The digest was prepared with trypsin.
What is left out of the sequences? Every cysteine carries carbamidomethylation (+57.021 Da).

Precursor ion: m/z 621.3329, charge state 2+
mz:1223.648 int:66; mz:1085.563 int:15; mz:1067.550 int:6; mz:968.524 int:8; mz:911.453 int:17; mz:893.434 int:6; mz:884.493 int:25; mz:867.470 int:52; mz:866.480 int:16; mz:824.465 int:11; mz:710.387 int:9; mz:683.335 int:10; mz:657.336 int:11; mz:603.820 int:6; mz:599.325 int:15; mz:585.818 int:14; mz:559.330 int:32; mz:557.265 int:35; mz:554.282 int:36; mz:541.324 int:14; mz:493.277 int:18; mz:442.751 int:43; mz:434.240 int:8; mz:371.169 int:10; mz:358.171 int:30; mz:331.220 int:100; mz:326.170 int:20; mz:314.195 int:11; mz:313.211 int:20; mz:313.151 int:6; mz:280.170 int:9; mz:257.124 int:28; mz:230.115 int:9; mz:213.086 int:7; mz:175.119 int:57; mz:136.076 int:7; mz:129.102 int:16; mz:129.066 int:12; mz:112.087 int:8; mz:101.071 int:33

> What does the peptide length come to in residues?
11 residues.

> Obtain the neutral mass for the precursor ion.
1240.651 Da, obtained as 2 × (m/z − 1.00728).

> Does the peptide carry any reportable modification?
No reportable modification.

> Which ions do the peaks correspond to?
175.119 [y_1], 331.220 [y_2], 559.330 [y_4], 884.493 [y_7], 442.751 [y_7++], 493.277 [y_8++], 585.818 [y_10++], 129.066 [b_2], 257.124 [b_3], 358.171 [b_4], 683.335 [b_7], 911.453 [b_9], 1067.550 [b_10], 313.211 [y_2-H2O], 314.195 [y_2-NH3], 541.324 [y_4-H2O], 657.336 [y_5-NH3], 866.480 [y_7-H2O], 867.470 [y_7-NH3], 434.240 [y_7-NH3++], 968.524 [y_8-NH3], 893.434 [b_9-H2O], 101.071 [a_2], 230.115 [QT internal], 326.170 [PLD internal], 554.282 [PLDID internal], 710.387 [PLDIDR internal], 112.087 [Imm-R-NH3]

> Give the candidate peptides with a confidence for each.
AGQTPLDIDRR
Confidence: 99%
Lower-ranked matches: -

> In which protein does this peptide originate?
Amine oxidase (SMACR_08598, A0A8S8ZVK4), residues 91 to 101.

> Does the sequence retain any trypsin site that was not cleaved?
1 left uncut: after R10.

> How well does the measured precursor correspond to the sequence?
Theoretical m/z 621.3335; mass error -0.9 ppm.

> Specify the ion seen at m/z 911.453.
m/z 911.453 represents b_9, namely the first 9 residues (AGQTPLDID), charge 1+.